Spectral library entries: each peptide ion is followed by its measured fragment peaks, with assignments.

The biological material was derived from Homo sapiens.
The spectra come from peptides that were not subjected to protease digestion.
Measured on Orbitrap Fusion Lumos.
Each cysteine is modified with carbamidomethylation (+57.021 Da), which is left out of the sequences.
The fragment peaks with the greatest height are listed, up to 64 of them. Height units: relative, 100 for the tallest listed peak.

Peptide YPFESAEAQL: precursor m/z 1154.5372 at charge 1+
105.881 | 6
106.919 | 5
112.197 | 6
120.080 | 25 "Imm-F"
123.136 | 7
126.355 | 9
127.875 | 7
136.075 | 23 "Imm-Y"
137.886 | 8
153.710 | 9
161.565 | 9
211.549 | 10
217.133 | 34
233.128 | 28 "a2"
235.158 | 10
242.149 | 11 "y2-H2O"
245.128 | 62
259.142 | 13
261.123 | 34 "b2"
277.117 | 21
282.627 | 11
288.117 | 16 "internal ESA"
318.084 | 13
346.137 | 15
359.155 | 16 "internal SAEA"
374.170 | 100 "internal PFE"
376.705 | 16
390.180 | 19
408.191 | 27 "b3"
437.155 | 13
443.192 | 23
461.202 | 39 "internal PFES"
495.407 | 13
504.243 | 25
509.237 | 20 "a4"
514.227 | 28
526.240 | 19
532.239 | 31 "internal PFESA"
537.232 | 67 "b4"
550.175 | 17
613.478 | 16
624.266 | 27 "b5"
661.281 | 61 "internal PFESAE"
667.308 | 28 "a6"
677.291 | 29 "b6-H2O"
695.302 | 24 "b6"
714.307 | 20
732.320 | 33
796.350 | 26 "a7"
824.344 | 30 "b7"
866.857 | 18
895.381 | 20 "b8"
901.253 | 38
919.267 | 21
929.244 | 23
964.260 | 25
Match confidence: 0.99

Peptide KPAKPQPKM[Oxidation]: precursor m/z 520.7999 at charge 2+
110.071 | 2
122.081 | 7
129.102 | 17
134.081 | 6
166.053 | 1 "y1"
178.151 | 3
200.138 | 1
210.186 | 1
226.155 | 4 "b2"
228.097 | 3
236.846 | 1
239.094 | 1
275.125 | 2
277.687 | 1
297.193 | 2 "b3"
299.061 | 3
328.123 | 1
342.432 | 1
391.200 | 4 "y3"
424.753 | 1
425.284 | 3 "b4"
429.764 | 2 "b8-NH3++"
438.276 | 5 "b8++"
442.852 | 2
483.781 | 2
498.783 | 6
509.018 | 2
511.794 | 6 "precursor-H2O++"
512.329 | 2
515.227 | 2
516.075 | 3
516.333 | 2
601.366 | 2
616.311 | 6 "y5"
618.064 | 2
645.421 | 2
650.397 | 5 "b6"
650.737 | 3
651.077 | 2
815.442 | 3 "y7"
848.497 | 3 "y8-CH4SO"
912.494 | 36 "y8"
976.590 | 17
1023.562 | 12
1040.149 | 12
1040.591 | 100 "precursor"
1040.685 | 9
1224.750 | 5
Match confidence: 0.99

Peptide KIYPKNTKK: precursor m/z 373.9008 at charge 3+
129.102 | 100 "y1-H2O"
130.086 | 15 "y1-NH3"
136.076 | 14 "Imm-Y"
147.113 | 18 "y1"
197.165 | 25
224.175 | 4 "b2-H2O"
225.098 | 3
225.160 | 10 "b2-NH3"
230.150 | 4
231.124 | 3
235.639 | 3
242.186 | 3 "b2"
249.159 | 14
275.207 | 4 "y2"
277.154 | 3
331.172 | 5
333.212 | 5
349.220 | 4 "y6-H2O++"
353.721 | 5
367.537 | 4
367.718 | 5
368.900 | 12
376.255 | 5 "y3"
388.222 | 8 "b3-NH3"
392.245 | 9
405.249 | 3 "b3"
411.271 | 5
431.766 | 11
432.258 | 3
440.771 | 59
451.302 | 18
470.271 | 11
470.762 | 4
472.288 | 4 "y4-H2O"
490.298 | 14 "y4"
497.313 | 13
509.282 | 5
530.320 | 4
569.340 | 8 "internal PKNTK"
587.350 | 5
590.982 | 3
618.392 | 6 "y5"
635.363 | 4
637.377 | 8
655.388 | 32
697.435 | 4 "y6-H2O"
698.418 | 5 "y6-NH3"
706.436 | 3
715.446 | 52 "y6"
732.403 | 4
734.430 | 13
750.412 | 3
752.441 | 4
783.483 | 23
878.511 | 16 "y7"
880.536 | 4
972.567 | 5
991.598 | 8 "y8"
1004.517 | 5
1055.598 | 13
1058.583 | 13
1101.592 | 20
1102.662 | 16
1118.616 | 12
Match confidence: 0.99